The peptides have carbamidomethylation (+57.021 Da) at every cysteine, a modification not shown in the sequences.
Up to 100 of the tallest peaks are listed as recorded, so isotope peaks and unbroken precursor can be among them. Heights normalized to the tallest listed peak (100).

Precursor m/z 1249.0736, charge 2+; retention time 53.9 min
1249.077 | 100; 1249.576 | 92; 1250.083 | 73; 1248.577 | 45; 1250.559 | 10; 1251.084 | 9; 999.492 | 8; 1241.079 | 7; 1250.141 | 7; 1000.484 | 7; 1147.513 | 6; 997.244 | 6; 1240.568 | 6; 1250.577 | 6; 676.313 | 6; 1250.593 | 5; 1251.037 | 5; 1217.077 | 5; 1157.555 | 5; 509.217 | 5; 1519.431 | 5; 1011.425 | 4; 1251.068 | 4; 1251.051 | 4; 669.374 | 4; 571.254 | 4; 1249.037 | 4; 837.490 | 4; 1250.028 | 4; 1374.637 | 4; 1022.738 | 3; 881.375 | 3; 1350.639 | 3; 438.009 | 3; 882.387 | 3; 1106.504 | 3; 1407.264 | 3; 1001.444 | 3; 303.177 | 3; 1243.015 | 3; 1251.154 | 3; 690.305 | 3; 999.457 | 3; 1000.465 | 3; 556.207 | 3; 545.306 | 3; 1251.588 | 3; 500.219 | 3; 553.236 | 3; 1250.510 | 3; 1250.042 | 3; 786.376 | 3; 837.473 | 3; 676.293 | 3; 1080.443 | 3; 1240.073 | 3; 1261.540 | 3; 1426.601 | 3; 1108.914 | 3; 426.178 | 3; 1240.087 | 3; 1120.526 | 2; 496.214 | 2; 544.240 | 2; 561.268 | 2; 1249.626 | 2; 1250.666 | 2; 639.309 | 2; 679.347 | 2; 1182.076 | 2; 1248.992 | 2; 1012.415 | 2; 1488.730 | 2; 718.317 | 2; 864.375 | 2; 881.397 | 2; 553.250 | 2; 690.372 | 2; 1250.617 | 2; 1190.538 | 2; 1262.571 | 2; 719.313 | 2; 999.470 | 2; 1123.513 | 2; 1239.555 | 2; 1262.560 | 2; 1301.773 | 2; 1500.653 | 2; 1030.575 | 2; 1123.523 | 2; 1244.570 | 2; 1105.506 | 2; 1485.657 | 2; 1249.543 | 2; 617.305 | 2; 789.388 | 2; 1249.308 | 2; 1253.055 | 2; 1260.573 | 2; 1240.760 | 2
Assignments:
mz,ion
303.18,y2+
500.22,b4+
544.24,y4-NH3+
553.24,b5-H2O+
561.27,y4+
571.25,b5+
676.29,y5+
718.32,b6+
789.39,y6+
881.38,b7+
881.40,y14-H2O++
999.47,y16++
1105.51,b9-H2O+
1106.50,b9-NH3+
1120.53,y18++
1123.51,b9+
1147.51,y9+
1217.08,precursor-CH4SO++
1240.07,precursor-H2O++
1240.57,precursor-NH3++
1241.08,precursor-NH3++ isotope
1249.08,precursor++
1249.58,precursor++ isotope
1261.54,y10+
1350.64,b11+
1374.64,y11+
Match: EQQNAFYEILNM(ox)PNLN(deam)EEQR
Estimated confidence: toss-up
Close rivals: EQQNAFYEILN(deam)M(ox)PNLNEEQR (long shot); EQQNAFYEILNM(ox)PNLNEEQR at M+1 (long shot); EQQNAFYEILNMP(ox)NLN(deam)EEQR (long shot)
Protein's organism: Staphylococcus aureus

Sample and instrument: The analysed material came from Candidatus Lokiarchaeum ossiferum. Recorded for this sample: material: formaldehyde-crosslinked cell lysate; treatment: anti-Lokiactin antibody pull-down; extract: immunoprecipitation, on-bead digest. Proteolytic enzyme: trypsin. The mass spectrometer used for acquisition was timsTOF HT.